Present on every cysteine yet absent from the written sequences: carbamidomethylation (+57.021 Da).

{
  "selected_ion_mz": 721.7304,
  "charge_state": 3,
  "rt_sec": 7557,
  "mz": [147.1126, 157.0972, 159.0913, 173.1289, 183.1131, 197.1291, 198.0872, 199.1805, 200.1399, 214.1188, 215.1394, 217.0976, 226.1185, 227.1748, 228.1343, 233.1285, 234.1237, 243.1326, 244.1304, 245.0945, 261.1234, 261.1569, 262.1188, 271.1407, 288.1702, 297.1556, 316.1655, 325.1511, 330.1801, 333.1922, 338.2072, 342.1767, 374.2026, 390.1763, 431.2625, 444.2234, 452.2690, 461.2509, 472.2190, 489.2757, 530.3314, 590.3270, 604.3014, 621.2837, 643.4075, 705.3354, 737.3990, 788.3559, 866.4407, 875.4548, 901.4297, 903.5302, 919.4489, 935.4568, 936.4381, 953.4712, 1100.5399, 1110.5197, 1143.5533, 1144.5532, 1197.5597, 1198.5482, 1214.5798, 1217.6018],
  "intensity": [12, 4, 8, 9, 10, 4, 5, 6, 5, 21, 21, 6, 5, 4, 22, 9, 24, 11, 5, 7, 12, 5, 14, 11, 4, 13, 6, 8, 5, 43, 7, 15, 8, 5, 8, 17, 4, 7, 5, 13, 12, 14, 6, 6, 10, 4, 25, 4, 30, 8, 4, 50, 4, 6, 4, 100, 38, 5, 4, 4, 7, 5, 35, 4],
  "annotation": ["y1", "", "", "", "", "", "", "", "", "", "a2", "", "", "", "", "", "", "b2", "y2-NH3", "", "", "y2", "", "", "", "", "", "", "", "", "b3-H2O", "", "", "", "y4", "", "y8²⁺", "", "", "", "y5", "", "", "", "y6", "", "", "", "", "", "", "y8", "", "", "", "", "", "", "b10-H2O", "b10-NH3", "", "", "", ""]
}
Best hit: EILAEKDFNTVPYIVGINK (confidence 0.90)
Modified residues: none
Theoretical neutral mass: 2162.1623 Da
Mass error: +3.3 ppm
Intensity explained: 19%
Order taken from the database: E1-I2, L3-V11, P12-Y13, G16-I17

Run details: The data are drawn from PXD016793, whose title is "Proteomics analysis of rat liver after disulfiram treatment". Taxonomy: Rattus norvegicus. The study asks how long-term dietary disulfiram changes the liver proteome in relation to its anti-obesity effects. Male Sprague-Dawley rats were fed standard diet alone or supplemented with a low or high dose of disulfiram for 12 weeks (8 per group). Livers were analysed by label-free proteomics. The digesting enzyme was trypsin. Spectra were acquired by HCD fragmentation; the instrument was Q Exactive.